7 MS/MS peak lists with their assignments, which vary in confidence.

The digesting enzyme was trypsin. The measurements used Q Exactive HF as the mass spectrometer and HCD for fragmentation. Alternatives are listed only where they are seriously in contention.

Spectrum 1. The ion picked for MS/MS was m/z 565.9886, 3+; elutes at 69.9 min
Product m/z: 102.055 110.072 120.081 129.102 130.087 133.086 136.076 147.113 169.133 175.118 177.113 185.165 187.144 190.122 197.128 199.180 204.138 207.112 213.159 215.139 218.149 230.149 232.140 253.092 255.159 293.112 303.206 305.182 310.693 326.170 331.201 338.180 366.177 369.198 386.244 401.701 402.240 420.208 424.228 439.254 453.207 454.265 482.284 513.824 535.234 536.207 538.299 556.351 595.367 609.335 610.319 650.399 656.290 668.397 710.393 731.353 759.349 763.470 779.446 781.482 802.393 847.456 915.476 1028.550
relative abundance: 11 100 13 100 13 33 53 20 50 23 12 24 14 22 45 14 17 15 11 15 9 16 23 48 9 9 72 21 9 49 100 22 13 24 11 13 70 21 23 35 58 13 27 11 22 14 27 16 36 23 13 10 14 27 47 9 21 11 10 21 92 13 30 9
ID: LTKPVELIAT[-18.0106]LDDSAK
Confidence: fairly confident, 85%
Lower-ranked matches: n/a
Modified residues: dehydration on T10; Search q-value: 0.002; Measured neutral mass: 1694.944 Da
Identified fragments: Imm-E (102.055) | y1-H2O (129.102) | y1-NH3 (130.087) | y1 (147.113) | a2 (187.144) | b2-H2O (197.128) | b2 (215.139) | y2 (218.149) | y3 (305.182) | int(PVE) (326.170) | y7++ (366.177) | y8++ (401.701) | y4 (420.208) | int(PVEL) (439.254) | int(KPVE) (454.265) | y5 (535.234) | b6 (668.397) | y7 (731.353) | b7-H2O (763.470) | b7 (781.482) | y8 (802.393) | y9 (915.476) | y10 (1028.550)

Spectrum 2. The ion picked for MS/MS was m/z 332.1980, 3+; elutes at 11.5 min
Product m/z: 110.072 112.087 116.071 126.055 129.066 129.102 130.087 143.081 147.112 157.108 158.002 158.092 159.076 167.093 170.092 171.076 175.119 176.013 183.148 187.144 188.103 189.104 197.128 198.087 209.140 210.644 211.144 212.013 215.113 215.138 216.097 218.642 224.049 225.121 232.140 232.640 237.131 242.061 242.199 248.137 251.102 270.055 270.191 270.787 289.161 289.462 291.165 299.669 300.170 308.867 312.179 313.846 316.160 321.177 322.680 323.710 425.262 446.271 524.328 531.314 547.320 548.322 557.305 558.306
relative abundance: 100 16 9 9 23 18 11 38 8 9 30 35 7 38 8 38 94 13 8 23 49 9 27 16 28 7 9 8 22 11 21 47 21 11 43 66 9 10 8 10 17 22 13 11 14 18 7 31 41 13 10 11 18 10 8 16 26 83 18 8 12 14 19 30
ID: unknown
Measured neutral mass: 993.572 Da

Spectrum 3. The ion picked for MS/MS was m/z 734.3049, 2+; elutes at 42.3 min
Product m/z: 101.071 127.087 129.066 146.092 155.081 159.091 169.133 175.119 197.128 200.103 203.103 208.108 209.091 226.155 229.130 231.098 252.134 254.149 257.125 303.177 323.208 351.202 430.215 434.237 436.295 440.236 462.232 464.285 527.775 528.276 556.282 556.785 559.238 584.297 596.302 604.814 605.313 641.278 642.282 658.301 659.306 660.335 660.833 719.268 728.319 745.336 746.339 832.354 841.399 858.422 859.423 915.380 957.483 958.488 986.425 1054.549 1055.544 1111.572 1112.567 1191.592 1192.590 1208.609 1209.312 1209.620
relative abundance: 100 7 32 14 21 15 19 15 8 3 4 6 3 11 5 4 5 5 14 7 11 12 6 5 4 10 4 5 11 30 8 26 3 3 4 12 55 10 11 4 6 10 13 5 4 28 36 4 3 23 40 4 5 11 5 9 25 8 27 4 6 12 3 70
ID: TEWAM[+15.9949]LC[+57.0215]SHC[+57.0215]R with an M+1 precursor
Confidence: tentative, 55%
Lower-ranked matches: n/a
Measured neutral mass: 1466.595 Da (M+1 peak)
Identified fragments: Imm-W (159.091) | y1 (175.119) | a2 (203.103) | b2 (231.098) | y4 (559.238) | y5 (719.268) | y6 (832.354) | y8-CH4SO (986.425)

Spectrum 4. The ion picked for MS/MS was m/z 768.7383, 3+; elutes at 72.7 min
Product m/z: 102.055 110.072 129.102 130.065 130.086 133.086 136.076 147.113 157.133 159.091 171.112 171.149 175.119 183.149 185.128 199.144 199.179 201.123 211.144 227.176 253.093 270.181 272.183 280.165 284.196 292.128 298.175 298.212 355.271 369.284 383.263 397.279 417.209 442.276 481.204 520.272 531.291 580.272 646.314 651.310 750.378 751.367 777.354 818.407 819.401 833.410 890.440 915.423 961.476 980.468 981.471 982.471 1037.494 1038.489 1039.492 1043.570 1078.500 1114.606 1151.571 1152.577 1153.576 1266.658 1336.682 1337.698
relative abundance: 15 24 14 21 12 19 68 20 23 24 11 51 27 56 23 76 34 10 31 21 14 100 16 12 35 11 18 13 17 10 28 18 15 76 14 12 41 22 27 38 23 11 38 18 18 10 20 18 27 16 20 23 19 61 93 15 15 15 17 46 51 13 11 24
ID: DHLDVAVTEPLAN[+0.9840]GDGLNVLIK
Confidence: leaning, 65%
Lower-ranked matches: DHLDVAVTEPLANGDGLN[+0.9840]VLIK [doubtful, 15%]
The peaks do not settle the modification site.
Measured neutral mass: 2303.193 Da
Identified fragments (top candidate): Imm-E (102.055) | Imm-H (110.072) | y1-H2O (129.102) | y1-NH3 (130.086) | y1 (147.113) | b2 (253.093) | y3-H2O (355.271) | b8-H2O++ (417.209) | b4 (481.204) | b5 (580.272) | b6 (651.310) | b7 (750.378) | b8-H2O (833.410) | b9 (980.468) | b9 isotope (981.471) | b9 2nd isotope (982.471) | y10 (1043.570) | y11 (1114.606)

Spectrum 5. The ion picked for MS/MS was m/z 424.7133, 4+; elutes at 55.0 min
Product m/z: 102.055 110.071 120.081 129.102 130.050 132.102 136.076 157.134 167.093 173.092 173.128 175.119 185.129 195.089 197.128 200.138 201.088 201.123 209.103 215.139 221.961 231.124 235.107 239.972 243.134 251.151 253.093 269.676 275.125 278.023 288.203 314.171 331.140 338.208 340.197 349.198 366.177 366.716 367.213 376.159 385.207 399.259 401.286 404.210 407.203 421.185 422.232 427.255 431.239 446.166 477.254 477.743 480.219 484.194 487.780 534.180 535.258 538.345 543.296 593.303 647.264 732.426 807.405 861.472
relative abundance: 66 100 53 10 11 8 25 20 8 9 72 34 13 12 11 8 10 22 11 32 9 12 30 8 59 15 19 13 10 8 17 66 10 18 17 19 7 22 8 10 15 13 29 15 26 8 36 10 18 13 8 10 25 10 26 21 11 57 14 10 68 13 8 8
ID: IEALAEDFSDKHHAL
Confidence: confident, 99%
Lower-ranked matches: n/a
Modified residues: none; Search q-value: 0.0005; Measured neutral mass: 1694.824 Da
Identified fragments: Imm-E (102.055) | Imm-H (110.071) | Imm-F (120.081) | y1 (132.102) | y2-H2O (185.129) | a2 (215.139) | b2 (243.134) | b3 (314.171) | y3 (340.197) | int(EALA) (385.207) | a4 (399.259) | y7++ (404.210) | b4 (427.255) | y4 (477.254) | y8++ (477.743) | y9++ (535.258) | y7 (807.405)

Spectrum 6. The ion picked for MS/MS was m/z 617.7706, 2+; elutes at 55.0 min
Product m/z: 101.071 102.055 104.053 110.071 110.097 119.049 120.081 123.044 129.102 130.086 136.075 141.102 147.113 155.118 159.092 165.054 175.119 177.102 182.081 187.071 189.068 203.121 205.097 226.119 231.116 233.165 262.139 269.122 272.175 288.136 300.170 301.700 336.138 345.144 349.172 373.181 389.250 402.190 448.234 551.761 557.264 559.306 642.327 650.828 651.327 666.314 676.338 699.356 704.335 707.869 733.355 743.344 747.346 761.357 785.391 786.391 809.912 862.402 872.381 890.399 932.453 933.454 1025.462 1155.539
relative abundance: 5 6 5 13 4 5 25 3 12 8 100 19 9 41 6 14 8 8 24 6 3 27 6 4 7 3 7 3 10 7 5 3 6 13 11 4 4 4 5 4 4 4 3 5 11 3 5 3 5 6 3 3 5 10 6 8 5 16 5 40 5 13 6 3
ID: ERSPSFGEYY
Confidence: confident, 99%
Lower-ranked matches: n/a
Modified residues: none; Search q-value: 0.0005; Measured neutral mass: 1233.527 Da
Identified fragments: a1 (102.055) | Imm-F (120.081) | Imm-Y (136.075) | y1 (182.081) | b2-NH3 (269.122) | y2 (345.144) | b3 (373.181) | b5 (557.264) | a6 (676.338) | b6 (704.335) | b7-H2O (743.344) | b7 (761.357) | a8 (862.402) | b8-H2O (872.381) | b8 (890.399)

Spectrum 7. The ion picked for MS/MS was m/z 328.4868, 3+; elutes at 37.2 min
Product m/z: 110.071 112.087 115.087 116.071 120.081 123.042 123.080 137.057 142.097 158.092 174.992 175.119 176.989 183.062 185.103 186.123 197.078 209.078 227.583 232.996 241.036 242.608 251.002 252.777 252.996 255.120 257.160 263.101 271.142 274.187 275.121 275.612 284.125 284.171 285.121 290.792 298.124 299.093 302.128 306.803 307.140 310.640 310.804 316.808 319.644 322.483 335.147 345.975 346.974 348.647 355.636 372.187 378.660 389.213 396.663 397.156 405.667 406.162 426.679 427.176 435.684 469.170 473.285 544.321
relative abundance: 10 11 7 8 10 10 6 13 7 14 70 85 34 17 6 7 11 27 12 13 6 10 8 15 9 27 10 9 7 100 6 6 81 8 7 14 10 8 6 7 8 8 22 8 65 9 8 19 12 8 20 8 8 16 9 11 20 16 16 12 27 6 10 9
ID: LNSLEDVR, carrying a calcium ion in place of two protons (+37.947 Da) at an undetermined site
Confidence: fairly confident, 90%
Lower-ranked matches: n/a
Measured neutral mass: 982.439 Da
Identified fragments: Imm-R-NH3 (112.087) | y1-NH3 (158.092) | y1 (175.119) | y6+++ (252.777) | y2-NH3 (257.160) | y2 (274.187) | y7+++ (290.792) | precursor-H2O+++ (322.483) | y5++ (335.147) | y3-NH3 (372.187) | y6++ (378.660) | y3 (389.213) | y7-H2O++ (426.679) | y7++ (435.684)